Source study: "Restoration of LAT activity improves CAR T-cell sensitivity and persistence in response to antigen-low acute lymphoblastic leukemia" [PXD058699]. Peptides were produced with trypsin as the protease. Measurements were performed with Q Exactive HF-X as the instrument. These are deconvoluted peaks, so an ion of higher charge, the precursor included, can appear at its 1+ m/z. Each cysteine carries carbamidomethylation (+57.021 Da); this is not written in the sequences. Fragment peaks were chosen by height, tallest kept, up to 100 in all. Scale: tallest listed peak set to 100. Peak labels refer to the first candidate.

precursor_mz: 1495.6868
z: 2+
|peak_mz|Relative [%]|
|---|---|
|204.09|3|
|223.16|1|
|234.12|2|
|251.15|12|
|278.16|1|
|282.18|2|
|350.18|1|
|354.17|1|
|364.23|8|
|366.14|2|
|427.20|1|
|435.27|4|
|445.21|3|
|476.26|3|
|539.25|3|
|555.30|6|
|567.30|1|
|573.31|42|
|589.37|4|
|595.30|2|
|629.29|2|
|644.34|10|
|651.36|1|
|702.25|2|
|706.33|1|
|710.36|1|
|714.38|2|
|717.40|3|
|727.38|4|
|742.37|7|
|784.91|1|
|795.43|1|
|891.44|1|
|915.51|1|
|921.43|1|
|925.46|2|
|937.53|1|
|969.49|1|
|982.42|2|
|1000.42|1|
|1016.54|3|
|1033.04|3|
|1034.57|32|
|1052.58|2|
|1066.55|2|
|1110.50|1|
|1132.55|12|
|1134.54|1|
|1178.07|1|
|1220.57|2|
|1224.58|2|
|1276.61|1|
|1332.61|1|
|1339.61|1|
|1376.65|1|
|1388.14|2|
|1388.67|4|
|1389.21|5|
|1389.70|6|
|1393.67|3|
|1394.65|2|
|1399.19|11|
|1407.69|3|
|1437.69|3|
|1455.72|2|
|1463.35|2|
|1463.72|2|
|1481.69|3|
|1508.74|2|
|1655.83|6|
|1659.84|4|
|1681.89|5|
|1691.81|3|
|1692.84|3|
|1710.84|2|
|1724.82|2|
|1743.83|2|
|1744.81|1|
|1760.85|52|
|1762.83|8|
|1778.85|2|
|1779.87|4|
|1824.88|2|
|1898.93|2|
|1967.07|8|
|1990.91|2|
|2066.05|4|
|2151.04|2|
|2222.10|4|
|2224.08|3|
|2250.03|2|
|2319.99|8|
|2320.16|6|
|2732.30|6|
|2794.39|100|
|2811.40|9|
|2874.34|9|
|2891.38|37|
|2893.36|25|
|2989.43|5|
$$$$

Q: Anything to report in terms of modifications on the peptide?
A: Yes (cyclisation to pyroglutamate on the N-terminus, phosphorylation on S17 and phosphorylation on T21).

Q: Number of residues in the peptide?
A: It contains 27 residues.

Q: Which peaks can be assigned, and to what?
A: y2 at 278.16, y4 at 476.26, y5 at 573.31, y6 at 644.34, y10 at 1132.55, b3 at 354.17, b5 at 539.25, b10 at 1000.42, b14 at 1481.69, b16 at 1691.81, y5-H2O at 555.30, y7-H3PO4 at 727.38, y8-NH3 at 921.43, y10-H3PO4 at 1034.57, y16-H3PO4 at 1779.87, y19-H3PO4++ at 1033.04, y25-H2O at 2732.30, b10-H2O at 982.42, b17-H3PO4 at 1760.85, internal PPTM at 427.20

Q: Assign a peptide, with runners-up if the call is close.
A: [Gln->pyro-Glu]-QELANSSDATLPDRPLS[Phospho]PPLT[Phospho]APPTMK (0.99)

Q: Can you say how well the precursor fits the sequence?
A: With a calculated m/z of 1495.6845, the error comes to +1.5 ppm.